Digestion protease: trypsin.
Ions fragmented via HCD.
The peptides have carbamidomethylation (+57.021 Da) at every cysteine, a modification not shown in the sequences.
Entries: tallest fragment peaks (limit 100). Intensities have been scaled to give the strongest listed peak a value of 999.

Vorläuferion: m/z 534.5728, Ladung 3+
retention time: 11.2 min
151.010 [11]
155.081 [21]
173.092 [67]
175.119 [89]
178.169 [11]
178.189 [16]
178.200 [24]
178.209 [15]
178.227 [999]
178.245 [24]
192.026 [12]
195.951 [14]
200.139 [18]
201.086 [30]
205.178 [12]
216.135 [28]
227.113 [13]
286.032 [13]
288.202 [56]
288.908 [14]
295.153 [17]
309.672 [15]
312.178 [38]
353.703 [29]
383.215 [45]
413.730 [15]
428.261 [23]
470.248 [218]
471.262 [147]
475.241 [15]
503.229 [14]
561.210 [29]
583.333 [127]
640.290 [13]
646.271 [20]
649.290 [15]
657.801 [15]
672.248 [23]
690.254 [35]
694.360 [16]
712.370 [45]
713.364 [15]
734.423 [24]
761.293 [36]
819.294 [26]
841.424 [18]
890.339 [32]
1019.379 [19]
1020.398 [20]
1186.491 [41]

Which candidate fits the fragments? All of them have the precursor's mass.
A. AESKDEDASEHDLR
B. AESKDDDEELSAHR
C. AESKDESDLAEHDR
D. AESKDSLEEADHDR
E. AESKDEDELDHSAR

B, that is, AESKDDDEELSAHR. Matches among the b and y ions: 5 for A, 14 for B, 4 for C, 4 for D and 5 for E.

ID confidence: 99%
Interpreted peaks:
m/z 175.119: y1
m/z 312.178: y2
m/z 383.215: y3
m/z 470.248: y4
m/z 583.333: y5
m/z 712.370: y6
m/z 841.424: y7
m/z 1186.491: y10
m/z 657.801: y11 2+
m/z 201.086: b2
m/z 646.271: b6
m/z 761.293: b7
m/z 890.339: b8
m/z 1019.379: b9
m/z 295.153: y2-NH3
m/z 227.113: y4-NH3 2+
m/z 694.360: y6-H2O
m/z 649.290: y11-NH3 2+
m/z 173.092: a2